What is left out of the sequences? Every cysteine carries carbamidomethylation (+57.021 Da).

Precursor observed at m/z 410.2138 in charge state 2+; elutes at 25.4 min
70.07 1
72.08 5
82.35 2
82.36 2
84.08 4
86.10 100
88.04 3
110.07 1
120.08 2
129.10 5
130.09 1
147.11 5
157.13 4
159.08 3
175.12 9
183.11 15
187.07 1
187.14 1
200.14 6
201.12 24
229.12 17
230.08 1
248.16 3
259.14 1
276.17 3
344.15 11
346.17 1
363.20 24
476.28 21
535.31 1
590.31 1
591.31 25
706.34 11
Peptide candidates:
#1 LDDISTR (prob. 99%)
PTMs: none
Theoretical neutral mass: 818.4134 Da
Intensity explained: 79%
Bonds covered: 6 of 6
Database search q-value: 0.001
Observed mass: 818.413 Da
Residues the ladder does not order: none
Peak identities:
m/z 175.12: y(1)+
m/z 276.17: y(2)+
m/z 363.20: y(3)+
m/z 476.28: y(4)+
m/z 591.31: y(5)+
m/z 706.34: y(6)+
m/z 229.12: b(2)+
m/z 344.15: b(3)+
m/z 259.14: y(2)-NH3+
m/z 346.17: y(3)-NH3+
m/z 201.12: a(2)+
m/z 86.10: Imm-L/I
m/z 88.04: Imm-D

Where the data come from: The peptides result from digestion with trypsin.